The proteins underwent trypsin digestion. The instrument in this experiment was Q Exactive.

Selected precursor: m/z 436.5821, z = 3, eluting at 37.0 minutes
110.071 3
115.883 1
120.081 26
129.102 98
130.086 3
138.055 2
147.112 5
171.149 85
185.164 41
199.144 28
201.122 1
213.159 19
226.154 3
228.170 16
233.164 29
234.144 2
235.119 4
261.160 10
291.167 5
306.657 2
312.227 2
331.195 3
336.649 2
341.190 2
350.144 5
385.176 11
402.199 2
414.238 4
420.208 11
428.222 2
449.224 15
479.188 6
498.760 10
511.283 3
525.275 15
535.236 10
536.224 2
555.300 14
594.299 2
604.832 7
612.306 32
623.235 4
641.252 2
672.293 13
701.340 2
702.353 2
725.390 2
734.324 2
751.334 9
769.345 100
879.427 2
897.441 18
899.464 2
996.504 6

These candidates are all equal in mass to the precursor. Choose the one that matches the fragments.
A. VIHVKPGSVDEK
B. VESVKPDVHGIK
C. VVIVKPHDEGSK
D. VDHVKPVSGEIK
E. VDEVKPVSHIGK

C, sequence VVIVKPHDEGSK. Matched fragment ions of the b and y series: 3 for A, 2 for B, 17 for C, 2 for D and 2 for E.

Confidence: 99%
Peaks accounted for: immonium H = 110.071, y1-H2O = 129.102, y1-NH3 = 130.086, y1 = 147.112, a2 = 171.149, VI-CO internal = 185.164, b2 = 199.144, VI internal = 213.159, KP internal = 226.154, VK internal = 228.170, y2 = 234.144, PH internal = 235.119, y3 = 291.167, b3 = 312.227, y6 2+ = 336.649, PHD internal = 350.144, y7 2+ = 385.176, y4-H2O = 402.199, y4 = 420.208, y8 2+ = 449.224, PHDE internal = 479.188, y9 2+ = 498.760, y5 = 535.236, y10 2+ = 555.300, y11 2+ = 604.832, y6 = 672.293, y7-H2O = 751.334, y7 = 769.345, y8-H2O = 879.427, y8 = 897.441, y9 = 996.504